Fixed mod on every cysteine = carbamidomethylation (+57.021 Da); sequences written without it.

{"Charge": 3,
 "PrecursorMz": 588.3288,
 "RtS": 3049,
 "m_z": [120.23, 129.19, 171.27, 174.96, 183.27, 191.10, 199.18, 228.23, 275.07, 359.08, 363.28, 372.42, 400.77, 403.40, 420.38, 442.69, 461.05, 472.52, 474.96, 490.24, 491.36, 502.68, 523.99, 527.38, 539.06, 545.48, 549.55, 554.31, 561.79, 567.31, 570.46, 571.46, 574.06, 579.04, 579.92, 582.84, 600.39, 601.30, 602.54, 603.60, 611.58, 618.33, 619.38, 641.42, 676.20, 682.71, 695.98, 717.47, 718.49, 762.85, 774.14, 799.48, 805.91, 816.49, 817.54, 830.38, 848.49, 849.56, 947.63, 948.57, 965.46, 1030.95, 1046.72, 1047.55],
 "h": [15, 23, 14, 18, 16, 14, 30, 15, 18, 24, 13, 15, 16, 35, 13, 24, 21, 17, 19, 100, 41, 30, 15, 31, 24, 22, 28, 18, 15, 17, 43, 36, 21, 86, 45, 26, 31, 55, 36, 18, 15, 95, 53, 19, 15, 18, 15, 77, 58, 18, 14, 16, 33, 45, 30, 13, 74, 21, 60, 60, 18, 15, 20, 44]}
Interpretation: KFISLGSDVVVQSGAGAK [secure]
PTMs: none | Formula: C78H131N21O25 | Error: +1.2 ppm | Intensity explained: 35% | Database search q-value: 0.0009 | Neutral mass: 1761.965 Da
Fragment matches: 120.23: immonium F; 275.07: y3; 403.40: y5; 490.24: y6; 491.36: y6 isotope; 523.99: b10^2+; 618.33: y7; 717.47: y8; 799.48: y9-17; 816.49: y9; 817.54: y9 isotope; 830.38: b8-18; 848.49: b8; 849.56: b8 isotope; 947.63: b9; 1046.72: b10

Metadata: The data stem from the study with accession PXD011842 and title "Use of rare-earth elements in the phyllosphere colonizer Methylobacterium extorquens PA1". The sample was obtained from Methylorubrum extorquens PA1. The sample: strain: PA1; material: bacterial cells; setting: in planta (Arabidopsis thaliana phyllosphere). Digestion was done with trypsin. Instrument = Orbitrap Fusion; fragmentation = HCD. Fragment m/z values are accurate only to about 0.5.